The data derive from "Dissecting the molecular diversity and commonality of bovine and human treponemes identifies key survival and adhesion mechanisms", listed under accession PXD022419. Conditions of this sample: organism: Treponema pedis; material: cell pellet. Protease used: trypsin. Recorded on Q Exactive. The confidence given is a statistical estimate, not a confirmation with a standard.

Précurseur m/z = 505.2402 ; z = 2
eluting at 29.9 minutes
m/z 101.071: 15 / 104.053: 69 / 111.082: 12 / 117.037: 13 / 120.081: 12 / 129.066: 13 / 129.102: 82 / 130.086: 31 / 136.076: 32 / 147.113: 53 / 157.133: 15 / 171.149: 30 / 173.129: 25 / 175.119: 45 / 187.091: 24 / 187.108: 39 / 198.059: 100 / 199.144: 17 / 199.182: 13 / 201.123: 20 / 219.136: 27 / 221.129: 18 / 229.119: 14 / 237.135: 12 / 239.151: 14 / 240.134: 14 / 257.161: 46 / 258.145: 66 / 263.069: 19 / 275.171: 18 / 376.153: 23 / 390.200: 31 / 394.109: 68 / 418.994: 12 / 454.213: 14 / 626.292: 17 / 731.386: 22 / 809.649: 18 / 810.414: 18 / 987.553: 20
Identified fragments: [(147.113, "y1 +K"), (275.171, "y2 +Q"), (390.200, "y3 +D"), (731.386, "y6 +DII"), (394.109, "b3 +M(ox)MD"), (129.102, "y1-18"), (130.086, "y1-17"), (257.161, "y2-18"), (258.145, "y2-17"), (101.071, "immonium Q"), (104.053, "immonium M")]
Peptide candidates:
1) M(ox)MDIIDQK (0.80)
2) MM(ox)DIIDQK (0.20)
The fragments leave the site open.
Protein: Ribosomal subunit interface protein (TPE_1978, S5ZPA6)
Position in protein: 90-97